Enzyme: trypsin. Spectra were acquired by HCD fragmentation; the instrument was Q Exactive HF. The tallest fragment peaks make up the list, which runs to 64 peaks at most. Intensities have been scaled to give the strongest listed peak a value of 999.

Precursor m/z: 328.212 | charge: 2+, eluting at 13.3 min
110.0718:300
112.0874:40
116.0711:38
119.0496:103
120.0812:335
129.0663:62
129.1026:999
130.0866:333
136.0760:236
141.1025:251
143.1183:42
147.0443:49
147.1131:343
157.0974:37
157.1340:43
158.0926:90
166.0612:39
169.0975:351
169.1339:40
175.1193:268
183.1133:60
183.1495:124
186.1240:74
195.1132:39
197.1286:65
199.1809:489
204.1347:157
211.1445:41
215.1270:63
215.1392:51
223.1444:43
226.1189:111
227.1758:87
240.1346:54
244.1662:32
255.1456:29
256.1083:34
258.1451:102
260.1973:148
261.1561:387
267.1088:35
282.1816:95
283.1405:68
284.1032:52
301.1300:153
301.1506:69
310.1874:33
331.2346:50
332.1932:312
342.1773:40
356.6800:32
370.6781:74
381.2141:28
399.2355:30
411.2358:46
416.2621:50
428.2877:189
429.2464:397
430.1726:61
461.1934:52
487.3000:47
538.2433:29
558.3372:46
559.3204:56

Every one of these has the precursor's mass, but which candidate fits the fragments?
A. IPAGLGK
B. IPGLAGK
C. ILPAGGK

C fits best.

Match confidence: 95%
Matched peaks:
ion	m/z
y1	147.1131
y2	204.1347
y3	261.1561
y4	332.1932
y5	429.2464
y5^2	215.1270
b2	227.1758
y1-H2O	129.1026
y1-NH3	130.0866
y2-H2O	186.1240
a2	199.1809
int PAG	226.1189
int LPA	282.1816
int PAGG	283.1405